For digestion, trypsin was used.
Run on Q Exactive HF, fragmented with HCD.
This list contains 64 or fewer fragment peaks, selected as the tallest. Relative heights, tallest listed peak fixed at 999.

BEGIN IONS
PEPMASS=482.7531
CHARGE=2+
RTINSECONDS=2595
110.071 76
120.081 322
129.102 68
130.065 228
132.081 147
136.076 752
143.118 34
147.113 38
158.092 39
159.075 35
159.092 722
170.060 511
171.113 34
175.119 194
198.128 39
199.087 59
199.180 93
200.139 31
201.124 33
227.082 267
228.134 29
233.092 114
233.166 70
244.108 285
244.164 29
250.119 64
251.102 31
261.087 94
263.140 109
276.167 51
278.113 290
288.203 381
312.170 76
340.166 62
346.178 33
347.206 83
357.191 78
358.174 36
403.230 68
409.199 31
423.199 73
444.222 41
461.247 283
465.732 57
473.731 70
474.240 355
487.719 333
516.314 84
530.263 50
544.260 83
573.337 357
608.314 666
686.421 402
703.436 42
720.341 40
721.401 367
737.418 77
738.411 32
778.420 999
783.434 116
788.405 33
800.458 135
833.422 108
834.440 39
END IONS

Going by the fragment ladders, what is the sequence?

The neutral mass calculated from the precursor m/z 482.7531 and charge 2+ is 963.492 Da.

The y-ion series, read from the C-terminus, with a start of 19.018 (water plus a proton):
y1 175.119: +156.101 = R
y2 276.167: +101.048 = T
y3 347.206: +71.039 = A
y4 461.247: +114.041 = N
y5 608.314: +147.067 = F
y6 721.401: +113.087 = L/I
y7 778.420: +57.019 = G
Whole peptide (MH+) minus the last y ion: 186.08 = W

b series, reading in from the N-terminus, initial value a proton (1.007):
b2 244.108: +243.101 = a gap that could be D + Q, or E + N, or G + W
b3 357.191: +113.083 = L/I

It matches WGLFNATR, which is 963.493 Da by calculation. The masses do not tell L from I, so that choice is not read from the ladders.

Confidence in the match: almost certain, 99%
Annotated peaks:
* 778.420 = y7
* 159.092 = imm W
* 608.314 = y5
* 721.401 = y6
* 474.240 = precursor-NH3++
* 120.081 = imm F
* 244.108 = b2
* 461.247 = y4
* 175.119 = y1
* 347.206 = y3
* 357.191 = b3
* 276.167 = y2
* 444.222 = y4-NH3
* 158.092 = y1-NH3
* 143.118 = internal GL-CO
* 171.113 = internal GL